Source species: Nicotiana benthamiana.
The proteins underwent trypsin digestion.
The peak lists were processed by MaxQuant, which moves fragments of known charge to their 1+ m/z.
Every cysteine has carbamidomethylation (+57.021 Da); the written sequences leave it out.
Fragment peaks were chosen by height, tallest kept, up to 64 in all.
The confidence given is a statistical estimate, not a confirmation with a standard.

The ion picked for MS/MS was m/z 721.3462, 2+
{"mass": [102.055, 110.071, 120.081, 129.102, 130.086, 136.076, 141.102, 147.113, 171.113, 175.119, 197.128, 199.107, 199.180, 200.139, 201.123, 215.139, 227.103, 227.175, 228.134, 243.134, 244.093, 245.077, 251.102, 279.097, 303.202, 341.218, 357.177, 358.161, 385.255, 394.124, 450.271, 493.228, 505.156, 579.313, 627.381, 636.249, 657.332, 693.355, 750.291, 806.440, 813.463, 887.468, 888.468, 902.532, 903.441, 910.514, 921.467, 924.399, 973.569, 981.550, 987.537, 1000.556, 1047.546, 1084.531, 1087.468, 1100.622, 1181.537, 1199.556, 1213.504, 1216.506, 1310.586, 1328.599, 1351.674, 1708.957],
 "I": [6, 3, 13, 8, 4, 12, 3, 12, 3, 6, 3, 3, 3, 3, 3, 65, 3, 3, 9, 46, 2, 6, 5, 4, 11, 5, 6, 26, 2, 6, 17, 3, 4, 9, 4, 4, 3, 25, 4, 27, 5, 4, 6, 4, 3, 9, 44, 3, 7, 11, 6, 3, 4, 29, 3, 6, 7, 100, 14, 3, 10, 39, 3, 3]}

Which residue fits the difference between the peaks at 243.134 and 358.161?
The spacing comes out at 115.027. That corresponds to aspartate (D), residue mass 115.027.

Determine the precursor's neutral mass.
That works out to 1440.678 Da: (m/z − 1.00728) × 2.

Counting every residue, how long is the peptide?
12 amino acid residues.

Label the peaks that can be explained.
- y(1)+, 147.113
- y(3)+, 303.202
- y(4)+, 450.271
- y(5)+, 579.313
- y(6)+, 693.355
- y(7)+, 806.440
- y(8)+, 921.467
- y(9)+, 1084.531
- y(10)+, 1199.556
- y(11)+, 1328.599
- b(2)+, 243.134
- b(3)+, 358.161
- b(5)+, 636.249
- y(1)-H2O+, 129.102
- y(1)-NH3+, 130.086
- y(10)-H2O+, 1181.537
- y(11)-H2O+, 1310.586
- a(2)+, 215.139
- internal-LN-CO, 200.139
- internal-LN, 228.134
- internal-NE, 244.093
- internal-ED, 245.077
- internal-DY-CO, 251.102
- internal-DY, 279.097
- internal-LNE, 357.177
- internal-DYD, 394.124
- imm E, 102.055
- imm F, 120.081
- imm Y, 136.076

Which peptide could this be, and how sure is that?
IEDYDLNEFGVK (confidence 0.99)

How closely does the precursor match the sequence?
Theory gives m/z 721.3459; the error is then +0.4 ppm.

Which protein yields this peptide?
Uncharacterized protein LOC104237451 (LOC104237451, A0A1U7XGA5, Nicotiana sylvestris), residues 1493 to 1504 (other genes whose proteins hold it: 1).